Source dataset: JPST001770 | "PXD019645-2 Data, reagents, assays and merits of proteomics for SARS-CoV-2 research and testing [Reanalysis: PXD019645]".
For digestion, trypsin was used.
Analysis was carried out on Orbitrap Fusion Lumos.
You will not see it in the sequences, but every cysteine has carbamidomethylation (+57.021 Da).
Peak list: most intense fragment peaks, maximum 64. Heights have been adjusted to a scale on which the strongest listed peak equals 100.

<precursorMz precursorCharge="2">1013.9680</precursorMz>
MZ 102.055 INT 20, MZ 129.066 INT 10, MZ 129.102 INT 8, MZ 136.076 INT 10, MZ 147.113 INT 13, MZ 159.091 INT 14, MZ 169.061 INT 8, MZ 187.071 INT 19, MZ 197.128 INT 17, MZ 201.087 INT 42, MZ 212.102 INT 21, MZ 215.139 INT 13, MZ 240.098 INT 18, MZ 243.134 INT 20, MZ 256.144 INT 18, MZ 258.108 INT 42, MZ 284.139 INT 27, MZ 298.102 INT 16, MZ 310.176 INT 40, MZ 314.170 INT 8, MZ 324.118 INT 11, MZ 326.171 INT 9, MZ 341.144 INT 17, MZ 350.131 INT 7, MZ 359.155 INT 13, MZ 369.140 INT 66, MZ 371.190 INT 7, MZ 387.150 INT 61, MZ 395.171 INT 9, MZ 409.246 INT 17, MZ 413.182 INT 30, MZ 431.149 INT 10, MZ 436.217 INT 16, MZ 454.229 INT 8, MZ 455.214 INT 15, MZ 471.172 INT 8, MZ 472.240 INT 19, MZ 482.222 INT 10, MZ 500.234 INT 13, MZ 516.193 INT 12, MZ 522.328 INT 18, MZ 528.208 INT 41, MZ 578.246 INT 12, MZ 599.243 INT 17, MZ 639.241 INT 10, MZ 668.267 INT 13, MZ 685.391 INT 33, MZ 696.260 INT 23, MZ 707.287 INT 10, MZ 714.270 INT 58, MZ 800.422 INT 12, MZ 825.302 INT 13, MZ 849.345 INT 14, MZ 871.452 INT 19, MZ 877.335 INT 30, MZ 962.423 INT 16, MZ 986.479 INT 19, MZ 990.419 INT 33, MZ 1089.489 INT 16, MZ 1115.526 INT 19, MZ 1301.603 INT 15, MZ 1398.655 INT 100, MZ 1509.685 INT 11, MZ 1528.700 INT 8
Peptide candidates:
#1 EGAEIEPWEDADYLVYK: 99%
Mods: none
Calculated mass: 2025.9208 Da
Precursor error: +0.3 ppm
Explained intensity: 72%
Backbone bonds with an ion: 15 of 16
Observed mass: 2025.921 Da
Stretches of unproven order: E1-G2
Matched peaks: a1 (102.055); internal GA (129.066); y1-H2O (129.102); immonium Y (136.076); y1 (147.113); immonium W (159.091); b2-H2O (169.061); b2 (187.071); internal AE (201.087); internal EI-CO (215.139); b3-H2O (240.098); internal EI (243.134); internal PW-CO (256.144); b3 (258.108); internal PW (284.139); y2 (310.176); internal AEI (314.170); a4 (359.155); b4-H2O (369.140); internal GAEI (371.190); b4 (387.150); internal EPW-H2O (395.171); y3 (409.246); internal EPW (413.182); a5 (472.240); b5-H2O (482.222); b5 (500.234); y4 (522.328); internal PWED (528.208); internal PWEDA (599.243); y5 (685.391); internal PWEDAD (714.270); y6 (800.422); y7 (871.452); y8 (986.479); y9 (1115.526); y10 (1301.603); y11 (1398.655); y12-H2O (1509.685)